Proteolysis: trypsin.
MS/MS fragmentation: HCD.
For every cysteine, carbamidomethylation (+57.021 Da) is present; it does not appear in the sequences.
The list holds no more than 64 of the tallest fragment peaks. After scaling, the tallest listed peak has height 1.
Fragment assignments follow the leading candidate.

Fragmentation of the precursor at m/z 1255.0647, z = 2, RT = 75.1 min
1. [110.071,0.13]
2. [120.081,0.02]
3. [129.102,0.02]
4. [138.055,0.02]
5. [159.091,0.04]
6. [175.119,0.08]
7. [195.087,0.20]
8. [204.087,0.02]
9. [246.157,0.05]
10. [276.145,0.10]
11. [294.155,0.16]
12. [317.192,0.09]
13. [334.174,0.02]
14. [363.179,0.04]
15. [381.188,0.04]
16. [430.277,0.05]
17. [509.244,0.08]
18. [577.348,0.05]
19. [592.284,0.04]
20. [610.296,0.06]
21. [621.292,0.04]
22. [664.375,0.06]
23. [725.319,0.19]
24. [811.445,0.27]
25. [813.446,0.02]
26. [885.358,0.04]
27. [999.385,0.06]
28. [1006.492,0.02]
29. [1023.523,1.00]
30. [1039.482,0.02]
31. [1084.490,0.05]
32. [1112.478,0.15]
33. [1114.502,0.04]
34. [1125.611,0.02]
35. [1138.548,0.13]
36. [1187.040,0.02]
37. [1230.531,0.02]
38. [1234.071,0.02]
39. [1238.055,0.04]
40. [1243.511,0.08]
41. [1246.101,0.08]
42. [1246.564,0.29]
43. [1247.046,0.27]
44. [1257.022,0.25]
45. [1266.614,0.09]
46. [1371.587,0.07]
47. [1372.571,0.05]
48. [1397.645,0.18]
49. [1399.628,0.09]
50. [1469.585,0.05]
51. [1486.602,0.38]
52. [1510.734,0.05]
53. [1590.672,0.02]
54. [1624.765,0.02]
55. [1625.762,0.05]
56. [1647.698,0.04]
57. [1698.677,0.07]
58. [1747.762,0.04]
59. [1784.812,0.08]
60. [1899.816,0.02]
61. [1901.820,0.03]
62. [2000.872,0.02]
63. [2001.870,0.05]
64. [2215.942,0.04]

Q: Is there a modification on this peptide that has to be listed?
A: No, none.

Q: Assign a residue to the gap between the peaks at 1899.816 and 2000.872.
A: Between the peaks lies a gap of 101.056, matching threonine (T), for which the residue mass is 101.048.

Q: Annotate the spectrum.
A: 175.119 -> y1+, 246.157 -> y2+, 317.192 -> y3+, 430.277 -> y4+, 577.348 -> y5+, 664.375 -> y6+, 811.445 -> y7+, 1023.523 -> y9+, 1138.548 -> y10+, 1266.614 -> y11+, 1397.645 -> y12+, 1510.734 -> y13+, 1624.765 -> y14+, 1784.812 -> y15+, 1899.816 -> y16+, 2000.872 -> y17+, 2215.942 -> y19+, 195.087 -> b2+, 294.155 -> b3+, 381.188 -> b4+, 509.244 -> b5+, 610.296 -> b6+, 725.319 -> b7+, 885.358 -> b8+, 999.385 -> b9+, 1112.478 -> b10+, 1243.511 -> b11+, 1371.587 -> b12+, 1486.602 -> b13+, 1698.677 -> b15+, 1006.492 -> y9-NH3+, 276.145 -> b3-H2O+, 363.179 -> b4-H2O+, 592.284 -> b6-H2O+, 1469.585 -> b13-NH3+, 1246.564 -> precursor-NH3++, 110.071 -> immonium H, 120.081 -> immonium F

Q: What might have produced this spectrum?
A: HGVSQTDCNIMQDPDFSFLAAR - 0.99

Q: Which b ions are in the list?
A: b2, b3, b4, b5, b6, b7, b8, b9, b10, b11, b12, b13 and b15.

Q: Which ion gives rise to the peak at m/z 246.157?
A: m/z 246.157 represents y2+, namely the last 2 residues (AR), charge 1+.

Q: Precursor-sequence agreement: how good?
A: The calculated m/z is 1255.0654, so the error is -0.5 ppm.